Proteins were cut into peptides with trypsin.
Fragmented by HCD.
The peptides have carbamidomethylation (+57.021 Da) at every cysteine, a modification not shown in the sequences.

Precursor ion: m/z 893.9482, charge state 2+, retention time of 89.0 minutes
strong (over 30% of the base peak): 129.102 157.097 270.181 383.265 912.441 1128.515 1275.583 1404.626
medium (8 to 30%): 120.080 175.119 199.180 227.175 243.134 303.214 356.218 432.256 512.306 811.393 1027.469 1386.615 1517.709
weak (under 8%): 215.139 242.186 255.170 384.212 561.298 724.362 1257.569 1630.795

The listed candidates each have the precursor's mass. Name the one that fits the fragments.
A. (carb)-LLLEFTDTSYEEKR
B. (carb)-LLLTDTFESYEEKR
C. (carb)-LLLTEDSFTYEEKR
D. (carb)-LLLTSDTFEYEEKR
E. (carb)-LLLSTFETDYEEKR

A
Matched b and y ions stand at 17 for A, 12 for B, 11 for C, 11 for D and 11 for E.

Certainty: 99%
Ion assignments:
imm. F: 120.080
a(1): 129.102
b(1): 157.097
y(1): 175.119
int LL-CO: 199.180
int LE-CO: 215.139
int LL: 227.175
a(2): 242.186
int LE: 243.134
b(2): 270.181
y(2): 303.214
int LLE: 356.218
b(3): 383.265
y(3): 432.256
b(4): 512.306
y(4): 561.298
y(5): 724.362
y(6): 811.393
y(7): 912.441
y(8): 1027.469
y(9): 1128.515
y(10)-H2O: 1257.569
y(10): 1275.583
y(11)-H2O: 1386.615
y(11): 1404.626
y(12): 1517.709
y(13): 1630.795